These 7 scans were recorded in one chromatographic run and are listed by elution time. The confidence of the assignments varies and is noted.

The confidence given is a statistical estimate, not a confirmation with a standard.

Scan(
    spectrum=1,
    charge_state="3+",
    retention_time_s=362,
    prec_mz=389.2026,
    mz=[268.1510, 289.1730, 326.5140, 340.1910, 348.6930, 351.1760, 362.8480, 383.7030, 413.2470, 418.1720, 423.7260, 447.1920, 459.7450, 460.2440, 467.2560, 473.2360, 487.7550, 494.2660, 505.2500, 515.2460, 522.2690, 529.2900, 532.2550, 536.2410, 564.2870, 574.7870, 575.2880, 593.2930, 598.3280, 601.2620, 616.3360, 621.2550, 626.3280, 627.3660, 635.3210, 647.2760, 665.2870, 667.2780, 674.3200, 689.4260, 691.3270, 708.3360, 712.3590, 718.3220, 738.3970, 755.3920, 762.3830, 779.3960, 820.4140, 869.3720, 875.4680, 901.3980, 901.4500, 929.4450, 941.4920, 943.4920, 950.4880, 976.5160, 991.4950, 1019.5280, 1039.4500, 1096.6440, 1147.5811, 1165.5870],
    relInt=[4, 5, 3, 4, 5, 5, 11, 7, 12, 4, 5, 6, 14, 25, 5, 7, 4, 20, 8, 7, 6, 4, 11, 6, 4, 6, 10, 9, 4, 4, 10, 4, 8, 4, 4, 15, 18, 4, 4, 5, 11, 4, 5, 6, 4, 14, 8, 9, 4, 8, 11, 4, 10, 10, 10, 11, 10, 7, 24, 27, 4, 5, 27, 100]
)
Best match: not identified

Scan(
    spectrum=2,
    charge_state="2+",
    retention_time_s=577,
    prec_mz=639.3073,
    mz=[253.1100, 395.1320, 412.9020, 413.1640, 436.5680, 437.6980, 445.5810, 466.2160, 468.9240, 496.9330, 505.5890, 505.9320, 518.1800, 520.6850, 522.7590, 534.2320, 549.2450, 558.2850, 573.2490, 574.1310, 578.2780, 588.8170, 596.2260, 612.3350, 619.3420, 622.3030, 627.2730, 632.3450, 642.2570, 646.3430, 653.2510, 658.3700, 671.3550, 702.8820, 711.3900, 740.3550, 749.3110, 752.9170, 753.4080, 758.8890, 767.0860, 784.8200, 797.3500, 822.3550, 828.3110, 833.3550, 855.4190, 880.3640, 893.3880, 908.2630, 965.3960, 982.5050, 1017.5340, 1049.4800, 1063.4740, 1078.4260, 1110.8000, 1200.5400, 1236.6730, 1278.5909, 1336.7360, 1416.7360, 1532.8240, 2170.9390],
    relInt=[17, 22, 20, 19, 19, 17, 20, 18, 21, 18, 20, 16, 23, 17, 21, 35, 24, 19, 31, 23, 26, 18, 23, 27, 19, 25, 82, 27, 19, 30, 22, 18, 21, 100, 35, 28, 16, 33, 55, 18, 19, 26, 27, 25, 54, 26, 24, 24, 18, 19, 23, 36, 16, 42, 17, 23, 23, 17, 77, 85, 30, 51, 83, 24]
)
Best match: EVLNRQNQNY
Posterior probability: 75%
Other possibilities: LTQISSNM[Oxidation]PSSP (confidence 10%)
More than one sequence is compatible with the scan.
Assignments, taking the likeliest candidate: 612.34 (b5), 822.36 (y6), 982.51 (b8), 1049.48 (y8)

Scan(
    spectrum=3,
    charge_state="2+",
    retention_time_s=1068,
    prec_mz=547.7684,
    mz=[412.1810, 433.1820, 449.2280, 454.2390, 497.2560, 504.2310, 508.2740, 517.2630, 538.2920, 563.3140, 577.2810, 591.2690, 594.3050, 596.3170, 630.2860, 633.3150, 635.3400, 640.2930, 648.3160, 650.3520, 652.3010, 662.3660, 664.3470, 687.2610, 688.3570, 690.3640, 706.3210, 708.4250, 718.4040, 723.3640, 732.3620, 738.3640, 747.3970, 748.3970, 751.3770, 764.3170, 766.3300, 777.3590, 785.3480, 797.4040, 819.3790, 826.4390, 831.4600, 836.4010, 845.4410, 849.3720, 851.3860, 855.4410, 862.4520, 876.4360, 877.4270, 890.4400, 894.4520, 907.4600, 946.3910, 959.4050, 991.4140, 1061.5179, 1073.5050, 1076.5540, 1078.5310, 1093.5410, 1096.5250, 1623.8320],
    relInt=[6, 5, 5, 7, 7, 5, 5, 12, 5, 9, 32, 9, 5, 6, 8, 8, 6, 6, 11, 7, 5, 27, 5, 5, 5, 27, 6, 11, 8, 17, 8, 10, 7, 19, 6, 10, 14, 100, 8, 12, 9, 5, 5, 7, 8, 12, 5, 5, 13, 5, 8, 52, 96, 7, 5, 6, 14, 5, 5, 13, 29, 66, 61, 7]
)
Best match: AEPRHGELW
Posterior probability: 98%
Other possibilities: nothing close
Error: -7.5 ppm; Intensity explained: 39%; Backbone bonds with an ion: 6 of 8; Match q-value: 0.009; Taxon: Homo sapiens
Assignments: 454.24 (b4), 577.28 (internal-PRHGE), 648.32 (b6), 690.36 (internal-PRHGEL), 777.36 (b7), 797.40 (y6), 862.45 (a8), 876.44 (y7-H2O), 877.43 (y7-NH3), 890.44 (b8), 894.45 (y7)

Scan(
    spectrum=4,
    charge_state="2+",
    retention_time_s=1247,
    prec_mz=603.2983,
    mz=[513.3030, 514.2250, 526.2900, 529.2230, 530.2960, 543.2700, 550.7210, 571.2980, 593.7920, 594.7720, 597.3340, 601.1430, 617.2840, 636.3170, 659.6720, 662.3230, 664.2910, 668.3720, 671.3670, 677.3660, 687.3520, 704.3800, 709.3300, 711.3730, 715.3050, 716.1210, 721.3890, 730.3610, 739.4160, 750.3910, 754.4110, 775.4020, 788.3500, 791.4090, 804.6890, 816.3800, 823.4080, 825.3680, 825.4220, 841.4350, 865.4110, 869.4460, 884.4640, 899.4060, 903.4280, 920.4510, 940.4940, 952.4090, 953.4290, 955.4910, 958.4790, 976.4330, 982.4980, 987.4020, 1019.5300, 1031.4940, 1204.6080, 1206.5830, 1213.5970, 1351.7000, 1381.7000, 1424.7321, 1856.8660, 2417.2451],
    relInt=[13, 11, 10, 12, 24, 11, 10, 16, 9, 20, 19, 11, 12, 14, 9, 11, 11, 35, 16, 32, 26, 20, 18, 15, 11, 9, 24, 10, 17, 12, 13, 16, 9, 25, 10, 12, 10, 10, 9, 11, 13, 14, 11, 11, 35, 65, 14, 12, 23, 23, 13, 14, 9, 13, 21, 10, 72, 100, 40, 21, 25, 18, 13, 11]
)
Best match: no reliable match

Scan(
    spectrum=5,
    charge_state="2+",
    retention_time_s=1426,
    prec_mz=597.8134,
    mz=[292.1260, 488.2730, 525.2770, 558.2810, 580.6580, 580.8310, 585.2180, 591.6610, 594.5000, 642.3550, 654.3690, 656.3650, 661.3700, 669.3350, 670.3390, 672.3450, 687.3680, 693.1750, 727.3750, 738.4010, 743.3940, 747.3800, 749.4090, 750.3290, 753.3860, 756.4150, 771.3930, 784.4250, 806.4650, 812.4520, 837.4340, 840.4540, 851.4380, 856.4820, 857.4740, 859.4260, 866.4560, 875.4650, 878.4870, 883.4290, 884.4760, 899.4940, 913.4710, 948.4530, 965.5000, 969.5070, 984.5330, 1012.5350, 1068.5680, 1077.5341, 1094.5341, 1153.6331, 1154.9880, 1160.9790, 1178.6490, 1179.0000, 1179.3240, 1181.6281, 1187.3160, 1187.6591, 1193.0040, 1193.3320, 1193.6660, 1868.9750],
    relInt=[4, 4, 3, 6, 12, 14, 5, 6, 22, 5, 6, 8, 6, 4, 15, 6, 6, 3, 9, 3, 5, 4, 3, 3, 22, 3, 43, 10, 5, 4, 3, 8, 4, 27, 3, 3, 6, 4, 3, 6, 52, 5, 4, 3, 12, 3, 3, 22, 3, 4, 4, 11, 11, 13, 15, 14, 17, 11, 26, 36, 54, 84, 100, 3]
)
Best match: no reliable match

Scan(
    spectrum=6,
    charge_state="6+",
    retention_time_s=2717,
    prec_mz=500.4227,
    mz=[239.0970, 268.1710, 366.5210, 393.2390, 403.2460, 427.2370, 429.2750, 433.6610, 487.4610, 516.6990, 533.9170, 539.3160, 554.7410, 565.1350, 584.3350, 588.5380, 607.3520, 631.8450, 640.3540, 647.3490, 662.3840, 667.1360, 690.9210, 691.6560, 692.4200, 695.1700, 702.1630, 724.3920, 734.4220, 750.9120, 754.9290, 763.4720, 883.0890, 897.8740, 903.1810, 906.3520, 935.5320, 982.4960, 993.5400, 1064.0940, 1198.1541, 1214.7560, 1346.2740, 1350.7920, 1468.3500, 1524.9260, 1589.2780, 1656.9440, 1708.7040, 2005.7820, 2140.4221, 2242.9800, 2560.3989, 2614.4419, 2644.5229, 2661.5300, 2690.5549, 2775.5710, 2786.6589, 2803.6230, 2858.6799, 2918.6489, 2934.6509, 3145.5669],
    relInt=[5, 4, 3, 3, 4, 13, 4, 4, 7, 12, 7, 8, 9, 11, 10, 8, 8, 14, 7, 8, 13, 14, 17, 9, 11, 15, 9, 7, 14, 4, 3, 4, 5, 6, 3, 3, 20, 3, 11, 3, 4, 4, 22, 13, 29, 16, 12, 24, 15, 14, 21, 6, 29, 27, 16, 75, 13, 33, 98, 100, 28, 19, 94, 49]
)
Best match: no peptide assigned

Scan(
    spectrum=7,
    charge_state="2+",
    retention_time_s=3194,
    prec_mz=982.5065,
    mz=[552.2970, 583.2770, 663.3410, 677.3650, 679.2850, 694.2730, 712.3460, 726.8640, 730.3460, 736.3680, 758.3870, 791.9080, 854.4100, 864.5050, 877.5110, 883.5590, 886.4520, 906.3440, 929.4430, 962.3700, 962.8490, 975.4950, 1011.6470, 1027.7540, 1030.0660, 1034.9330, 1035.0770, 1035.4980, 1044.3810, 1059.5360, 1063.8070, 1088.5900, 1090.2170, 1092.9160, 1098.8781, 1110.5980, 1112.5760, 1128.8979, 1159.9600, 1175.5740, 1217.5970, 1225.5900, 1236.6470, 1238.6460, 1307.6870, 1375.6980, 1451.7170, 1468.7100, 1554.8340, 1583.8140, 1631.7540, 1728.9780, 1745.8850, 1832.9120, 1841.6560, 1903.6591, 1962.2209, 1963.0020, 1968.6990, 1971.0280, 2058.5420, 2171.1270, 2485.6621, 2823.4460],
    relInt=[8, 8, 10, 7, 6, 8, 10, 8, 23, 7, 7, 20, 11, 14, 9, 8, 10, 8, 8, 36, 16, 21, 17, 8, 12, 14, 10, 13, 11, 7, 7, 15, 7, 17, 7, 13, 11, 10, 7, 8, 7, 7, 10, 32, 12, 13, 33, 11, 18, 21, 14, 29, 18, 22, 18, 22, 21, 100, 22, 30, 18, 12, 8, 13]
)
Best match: TSGVHTFPAVLQSSGLYSL
Posterior probability: 98%
Other possibilities: nothing close
Error: -3.4 ppm; Intensity explained: 24%; Backbone bonds with an ion: 9 of 18; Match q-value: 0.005
Assignments: 552.30 (y5), 583.28 (b6), 663.34 (b13^2), 712.35 (b7-H2O), 726.86 (b15-NH3^2), 730.35 (b7), 791.91 (b16^2), 854.41 (y8), 1110.60 (b11), 1238.65 (b12), 1307.69 (b13-H2O), 1451.72 (b15-H2O), 1745.89 (b17), 1832.91 (b18)

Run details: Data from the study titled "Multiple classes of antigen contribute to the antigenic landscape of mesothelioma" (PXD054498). Species of origin: Homo sapiens. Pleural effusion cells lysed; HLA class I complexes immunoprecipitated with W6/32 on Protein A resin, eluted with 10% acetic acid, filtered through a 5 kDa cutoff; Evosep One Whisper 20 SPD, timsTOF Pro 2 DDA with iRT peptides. The sample: material: pleural effusion cells; clinical group: epithelioid malignant pleural mesothelioma; extract: HLA class I peptides (W6/32 immunoprecipitation). Enzyme field: none; sample not digested. Data were collected on Bruker Daltonics timsTOF series.